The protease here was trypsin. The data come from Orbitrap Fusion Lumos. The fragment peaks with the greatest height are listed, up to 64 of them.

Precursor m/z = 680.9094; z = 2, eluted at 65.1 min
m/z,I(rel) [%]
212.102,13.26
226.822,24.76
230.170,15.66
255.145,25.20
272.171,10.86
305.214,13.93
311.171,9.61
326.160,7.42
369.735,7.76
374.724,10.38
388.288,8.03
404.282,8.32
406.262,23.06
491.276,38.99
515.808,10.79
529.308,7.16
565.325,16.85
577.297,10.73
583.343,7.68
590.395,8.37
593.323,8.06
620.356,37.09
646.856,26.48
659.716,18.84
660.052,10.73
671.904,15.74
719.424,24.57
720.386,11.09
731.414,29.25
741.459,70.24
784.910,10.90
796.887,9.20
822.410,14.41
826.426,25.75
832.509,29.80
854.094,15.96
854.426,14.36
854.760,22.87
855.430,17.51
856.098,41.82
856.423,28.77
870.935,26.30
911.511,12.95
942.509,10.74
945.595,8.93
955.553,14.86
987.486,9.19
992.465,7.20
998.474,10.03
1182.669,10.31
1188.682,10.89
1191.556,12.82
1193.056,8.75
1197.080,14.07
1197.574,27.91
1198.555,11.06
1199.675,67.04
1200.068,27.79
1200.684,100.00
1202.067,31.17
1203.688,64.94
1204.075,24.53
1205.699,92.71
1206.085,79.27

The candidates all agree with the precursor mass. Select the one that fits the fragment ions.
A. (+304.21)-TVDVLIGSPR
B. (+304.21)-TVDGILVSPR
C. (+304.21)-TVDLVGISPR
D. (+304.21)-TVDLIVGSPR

Option A.

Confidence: confident
Peak labels: y2-NH3 (255.145), y2 (272.171), whole tag (305.214), b1 (406.262), y5 (529.308), b3 (620.356), prec-H2O++ (671.904), b4 (719.424), y7 (741.459), b5 (832.509), b6 (945.595), y9 (955.553)